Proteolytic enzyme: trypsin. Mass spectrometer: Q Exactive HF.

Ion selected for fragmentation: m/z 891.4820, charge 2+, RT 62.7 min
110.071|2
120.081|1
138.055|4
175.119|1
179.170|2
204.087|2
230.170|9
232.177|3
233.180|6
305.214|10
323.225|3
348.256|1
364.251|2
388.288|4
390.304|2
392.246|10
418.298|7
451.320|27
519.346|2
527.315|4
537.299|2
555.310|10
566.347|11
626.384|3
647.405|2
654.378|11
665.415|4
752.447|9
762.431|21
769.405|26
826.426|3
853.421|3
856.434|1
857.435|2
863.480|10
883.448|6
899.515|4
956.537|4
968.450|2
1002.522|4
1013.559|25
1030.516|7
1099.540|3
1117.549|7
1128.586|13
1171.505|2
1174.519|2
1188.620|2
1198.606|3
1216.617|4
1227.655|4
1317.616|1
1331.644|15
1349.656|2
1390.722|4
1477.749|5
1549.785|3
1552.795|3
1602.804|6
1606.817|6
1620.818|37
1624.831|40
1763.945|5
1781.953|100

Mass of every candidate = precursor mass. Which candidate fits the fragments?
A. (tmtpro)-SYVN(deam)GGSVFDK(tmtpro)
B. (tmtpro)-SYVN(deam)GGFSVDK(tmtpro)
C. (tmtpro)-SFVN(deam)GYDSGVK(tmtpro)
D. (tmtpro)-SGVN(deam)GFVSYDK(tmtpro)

Which one? B, (tmtpro)-SYVN(deam)GGFSVDK(tmtpro). Matched fragment ions of the b and y series: 16 for A, 20 for B, 4 for C and 6 for D.

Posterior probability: 99%
Peak labels:
ion	m/z
parent	1781.953
y1	451.320
b4	769.405
y7	1013.559
b10	1331.644
y8	1128.586
b3	654.378
y2	566.347
b1	392.246
whole tag	305.214
b2	555.310
y4	752.447
b7	1030.516
b8	1117.549
b6	883.448
y9	1227.655
y3	665.415
b9	1216.617
y10	1390.722
a7	1002.522
y5	899.515
a2	527.315
y6	956.537
a3	626.384
b9-H2O	1198.606
b5	826.426
b8-H2O	1099.540
a1	364.251
a9	1188.620
y3-H2O	647.405
b2-H2O	537.299
imm(F)	120.081